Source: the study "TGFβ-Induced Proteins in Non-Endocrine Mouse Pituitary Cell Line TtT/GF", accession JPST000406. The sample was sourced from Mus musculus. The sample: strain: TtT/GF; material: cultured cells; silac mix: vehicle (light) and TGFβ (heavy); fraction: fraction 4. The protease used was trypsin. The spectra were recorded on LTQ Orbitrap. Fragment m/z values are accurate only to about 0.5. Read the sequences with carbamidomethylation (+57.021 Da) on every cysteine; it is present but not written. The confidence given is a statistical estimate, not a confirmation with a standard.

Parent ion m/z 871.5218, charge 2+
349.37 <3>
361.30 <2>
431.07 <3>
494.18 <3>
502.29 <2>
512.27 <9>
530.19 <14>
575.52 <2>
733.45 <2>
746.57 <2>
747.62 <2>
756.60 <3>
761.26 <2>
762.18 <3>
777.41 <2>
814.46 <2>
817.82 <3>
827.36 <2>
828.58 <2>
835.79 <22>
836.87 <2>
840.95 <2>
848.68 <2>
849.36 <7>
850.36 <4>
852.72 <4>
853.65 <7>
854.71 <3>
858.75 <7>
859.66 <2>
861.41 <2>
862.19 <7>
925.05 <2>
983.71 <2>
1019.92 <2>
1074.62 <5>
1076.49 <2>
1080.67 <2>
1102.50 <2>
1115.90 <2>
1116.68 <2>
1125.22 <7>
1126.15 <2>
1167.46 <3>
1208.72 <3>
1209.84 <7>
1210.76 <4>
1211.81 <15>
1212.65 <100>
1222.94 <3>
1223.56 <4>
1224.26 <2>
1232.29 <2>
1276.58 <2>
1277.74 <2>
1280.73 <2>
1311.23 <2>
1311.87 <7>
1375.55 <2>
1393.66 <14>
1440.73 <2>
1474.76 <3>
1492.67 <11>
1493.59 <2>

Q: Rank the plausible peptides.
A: TSLEVPEINALLLVPK[+6.0201]
Assignment confidence: 99%
Runners-up: none found

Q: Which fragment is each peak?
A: 349.37 is y3; 431.07 is b4; 502.29 is a5; 512.27 is b5-18; 530.19 is b5; 777.41 is y14(2+); 1167.46 is b11; 1212.65 is y11; 1280.73 is b12; 1311.87 is y12; 1393.66 is b13; 1474.76 is b14-18; 1492.67 is b14; 1493.59 is b14 isotope

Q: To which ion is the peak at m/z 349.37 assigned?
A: At m/z 349.37: y3, corresponding to the last 3 residues (VPK), charge 1+.